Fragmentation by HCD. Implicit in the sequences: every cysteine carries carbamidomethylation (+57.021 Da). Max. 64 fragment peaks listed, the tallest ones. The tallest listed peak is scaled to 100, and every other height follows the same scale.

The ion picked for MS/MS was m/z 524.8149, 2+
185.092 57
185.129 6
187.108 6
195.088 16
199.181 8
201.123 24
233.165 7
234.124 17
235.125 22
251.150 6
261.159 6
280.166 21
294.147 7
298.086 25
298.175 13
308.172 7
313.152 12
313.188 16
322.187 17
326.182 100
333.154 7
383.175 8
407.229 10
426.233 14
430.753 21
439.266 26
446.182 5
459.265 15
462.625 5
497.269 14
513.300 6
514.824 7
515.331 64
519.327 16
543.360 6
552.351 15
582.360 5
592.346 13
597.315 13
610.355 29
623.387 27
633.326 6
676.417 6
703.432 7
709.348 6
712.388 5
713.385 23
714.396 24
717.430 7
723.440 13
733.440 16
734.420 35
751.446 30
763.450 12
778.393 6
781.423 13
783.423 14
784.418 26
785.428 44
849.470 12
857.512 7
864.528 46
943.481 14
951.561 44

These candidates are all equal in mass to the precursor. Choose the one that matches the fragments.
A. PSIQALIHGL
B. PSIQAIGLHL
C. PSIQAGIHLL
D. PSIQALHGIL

PSIQALIHGL, choice A.

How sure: 0.99
Interpreted peaks: b2 185.092, internal AL 185.129, internal HG 195.088, internal SI 201.123, internal IH 251.150, b3-H2O 280.166, b3 298.175, y3-H2O 308.172, internal IQA 313.188, y3 326.182, b4 426.233, b8^2 430.753, y4 439.266, b9^2 459.265, b5 497.269, y5 552.351, a6 582.360, b6-H2O 592.346, b6 610.355, y6 623.387, b7 723.440, y7-NH3 734.420, y7 751.446, y8 864.528, y9 951.561